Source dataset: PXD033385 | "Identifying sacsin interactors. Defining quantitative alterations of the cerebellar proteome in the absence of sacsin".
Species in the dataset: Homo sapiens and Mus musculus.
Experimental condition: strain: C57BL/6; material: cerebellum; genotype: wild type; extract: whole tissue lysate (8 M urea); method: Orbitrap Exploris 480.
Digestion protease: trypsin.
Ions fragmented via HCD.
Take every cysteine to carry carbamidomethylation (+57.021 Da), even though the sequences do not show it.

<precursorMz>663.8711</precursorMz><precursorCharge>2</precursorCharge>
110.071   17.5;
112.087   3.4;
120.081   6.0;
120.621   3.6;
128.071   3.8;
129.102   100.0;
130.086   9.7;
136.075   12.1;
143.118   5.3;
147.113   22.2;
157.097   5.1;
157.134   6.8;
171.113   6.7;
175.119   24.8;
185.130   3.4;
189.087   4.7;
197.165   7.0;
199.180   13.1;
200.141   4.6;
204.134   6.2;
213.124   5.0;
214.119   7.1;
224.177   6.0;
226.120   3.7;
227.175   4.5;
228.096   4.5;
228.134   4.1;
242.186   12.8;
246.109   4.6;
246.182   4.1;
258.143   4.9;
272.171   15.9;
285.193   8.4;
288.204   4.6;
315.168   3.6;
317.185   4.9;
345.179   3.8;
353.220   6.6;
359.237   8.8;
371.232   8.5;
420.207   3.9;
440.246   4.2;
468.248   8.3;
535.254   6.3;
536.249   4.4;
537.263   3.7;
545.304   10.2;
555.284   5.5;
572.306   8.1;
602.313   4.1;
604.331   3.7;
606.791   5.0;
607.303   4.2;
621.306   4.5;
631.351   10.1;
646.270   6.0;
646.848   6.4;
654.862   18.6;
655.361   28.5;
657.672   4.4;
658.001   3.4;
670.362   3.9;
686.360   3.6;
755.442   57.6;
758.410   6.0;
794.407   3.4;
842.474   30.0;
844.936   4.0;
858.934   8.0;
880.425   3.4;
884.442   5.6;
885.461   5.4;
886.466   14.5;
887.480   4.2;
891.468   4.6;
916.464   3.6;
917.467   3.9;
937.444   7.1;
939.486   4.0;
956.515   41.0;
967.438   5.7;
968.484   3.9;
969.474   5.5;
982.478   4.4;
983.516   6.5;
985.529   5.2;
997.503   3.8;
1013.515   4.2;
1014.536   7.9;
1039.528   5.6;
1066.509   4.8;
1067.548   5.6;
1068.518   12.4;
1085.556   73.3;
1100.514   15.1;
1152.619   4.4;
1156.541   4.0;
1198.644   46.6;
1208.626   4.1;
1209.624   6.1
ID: KLENSPLGEALR
Probability correct: 0.99
Formula: C57H99N17O19
Error: -2.0 ppm
Cleavages seen: 9 of 11
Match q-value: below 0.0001
Measured neutral mass: 1325.728 Da
Stretches of unproven order: P6-L7, G8-E9
Fragment ions:
- y1, 175.119
- y2, 288.204
- y3, 359.237
- y5, 545.304
- y7, 755.442
- y8, 842.474
- y9, 956.515
- y10, 1085.556
- y11, 1198.644
- b2, 242.186
- b3, 371.232
- b5, 572.306
- b10, 1039.528
- b11, 1152.619
- y9-NH3, 939.486
- y10-H2O, 1067.548
- y10-NH3, 1068.518
- b2-H2O, 224.177
- b3-H2O, 353.220
- b4-NH3, 468.248
- b5-NH3, 555.284
- parent-H2O++, 654.862
- parent-NH3++, 655.361
- LG-CO internal, 143.118
- AL-CO internal, 157.134
- LG internal, 171.113
- AL internal, 185.130
- Imm-R-NH3, 112.087